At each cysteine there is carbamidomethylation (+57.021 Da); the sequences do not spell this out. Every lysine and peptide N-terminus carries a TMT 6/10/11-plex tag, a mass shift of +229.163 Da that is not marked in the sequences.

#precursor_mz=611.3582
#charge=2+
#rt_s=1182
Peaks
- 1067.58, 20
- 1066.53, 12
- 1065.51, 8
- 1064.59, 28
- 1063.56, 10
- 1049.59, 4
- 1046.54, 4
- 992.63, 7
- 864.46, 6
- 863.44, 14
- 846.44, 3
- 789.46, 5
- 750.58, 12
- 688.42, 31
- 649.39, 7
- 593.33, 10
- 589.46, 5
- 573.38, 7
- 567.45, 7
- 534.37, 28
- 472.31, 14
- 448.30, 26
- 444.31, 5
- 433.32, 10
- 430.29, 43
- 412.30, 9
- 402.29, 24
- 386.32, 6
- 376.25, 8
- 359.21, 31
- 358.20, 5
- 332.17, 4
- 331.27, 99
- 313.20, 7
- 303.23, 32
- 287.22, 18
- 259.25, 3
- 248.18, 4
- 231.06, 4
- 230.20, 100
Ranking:
* ELTDTGK [0.99]
Mods: only the fixed ones | Intensity explained: 42%
Marked peaks: 376.25 y1, 433.32 y2, 534.37 y3, 649.39 y4, 750.58 y5, 863.44 y6, 359.21 b1, 472.31 b2, 573.38 b3, 688.42 b4, 789.46 b5, 846.44 b6, 358.20 y1-H2O, 331.27 a1, 444.31 a2, 864.46 y6 isotope

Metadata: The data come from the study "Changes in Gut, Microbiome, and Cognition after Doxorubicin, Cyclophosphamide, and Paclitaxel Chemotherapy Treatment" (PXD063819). Sample organism: Mus musculus. The enzyme used for digestion was trypsin. What were the spectra measured on? Orbitrap Eclipse. Fragment m/z values are accurate only to about 0.5.